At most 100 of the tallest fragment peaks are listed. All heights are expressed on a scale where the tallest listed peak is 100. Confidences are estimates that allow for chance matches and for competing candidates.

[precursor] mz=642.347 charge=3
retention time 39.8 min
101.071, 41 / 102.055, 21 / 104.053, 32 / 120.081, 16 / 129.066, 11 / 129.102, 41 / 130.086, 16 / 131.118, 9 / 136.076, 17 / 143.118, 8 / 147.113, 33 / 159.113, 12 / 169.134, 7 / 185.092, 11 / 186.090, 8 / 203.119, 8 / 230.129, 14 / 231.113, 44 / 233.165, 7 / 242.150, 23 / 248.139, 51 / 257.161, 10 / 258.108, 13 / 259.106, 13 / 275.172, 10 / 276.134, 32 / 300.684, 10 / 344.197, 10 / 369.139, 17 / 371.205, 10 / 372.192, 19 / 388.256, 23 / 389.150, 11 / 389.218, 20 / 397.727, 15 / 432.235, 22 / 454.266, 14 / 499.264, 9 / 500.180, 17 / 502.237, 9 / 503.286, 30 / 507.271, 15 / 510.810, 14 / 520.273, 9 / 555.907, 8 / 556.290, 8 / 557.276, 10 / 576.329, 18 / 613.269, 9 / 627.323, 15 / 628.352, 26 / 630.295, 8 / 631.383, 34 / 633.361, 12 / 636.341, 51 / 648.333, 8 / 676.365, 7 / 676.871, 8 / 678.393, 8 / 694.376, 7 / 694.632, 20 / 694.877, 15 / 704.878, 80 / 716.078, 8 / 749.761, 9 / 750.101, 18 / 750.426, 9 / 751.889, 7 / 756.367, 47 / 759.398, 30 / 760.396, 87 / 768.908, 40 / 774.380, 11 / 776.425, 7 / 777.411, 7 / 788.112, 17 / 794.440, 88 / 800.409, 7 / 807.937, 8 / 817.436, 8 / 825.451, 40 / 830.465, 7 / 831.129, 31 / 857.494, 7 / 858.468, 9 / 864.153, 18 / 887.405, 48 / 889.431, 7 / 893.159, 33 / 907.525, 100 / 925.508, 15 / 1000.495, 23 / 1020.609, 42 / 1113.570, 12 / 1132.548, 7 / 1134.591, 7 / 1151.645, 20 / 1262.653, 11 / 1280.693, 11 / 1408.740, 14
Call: QFIQGAEMILYKDLQK (high)
Mods: none
Chemical formula: C88H141N21O25S
Calculated monoisotopic mass: 1924.0128 Da
Share of listed intensity explained: 65%
Precursor neutral mass: 1924.019 Da
Order not shown by the fragments: Q1-F2
Assigned peaks: 147.113 is y1, 275.172 is y2, 388.256 is y3, 503.286 is y4, 631.383 is y5, 794.440 is y6, 397.727 is y6++, 907.525 is y7, 454.266 is y7++, 1020.609 is y8, 510.810 is y8++, 1151.645 is y9, 576.329 is y9++, 1280.693 is y10, 676.365 is y11++, 1408.740 is y12, 704.878 is y12++, 768.908 is y13++, 825.451 is y14++, 276.134 is b2, 389.218 is b3, 774.380 is b7, 129.102 is y1-H2O, 130.086 is y1-NH3, 257.161 is y2-H2O, 776.425 is y6-H2O, 777.411 is y6-NH3, 259.106 is b2-NH3, 371.205 is b3-H2O, 372.192 is b3-NH3, 499.264 is b4-H2O, 556.290 is b5-H2O, 557.276 is b5-NH3, 627.323 is b6-H2O, 756.367 is b7-H2O, 887.405 is b8-H2O, 1000.495 is b9-H2O, 1113.570 is b10-H2O, 101.071 is a1, 248.139 is a2, 636.341 is prec-H2O+++, 129.066 is int(GA), 242.150 is int(IQ), 258.108 is int(GAE), 389.150 is int(GAEM), 520.273 is int(LYKD), 102.055 is immonium E, 104.053 is immonium M, 120.081 is immonium F, 136.076 is immonium Y, 676.871 is y11++ 13C

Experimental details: The sample was sourced from Akkermansia muciniphila ATCC BAA-835. The protease here was trypsin. Spectra from Orbitrap Exploris 480, fragmentation method HCD.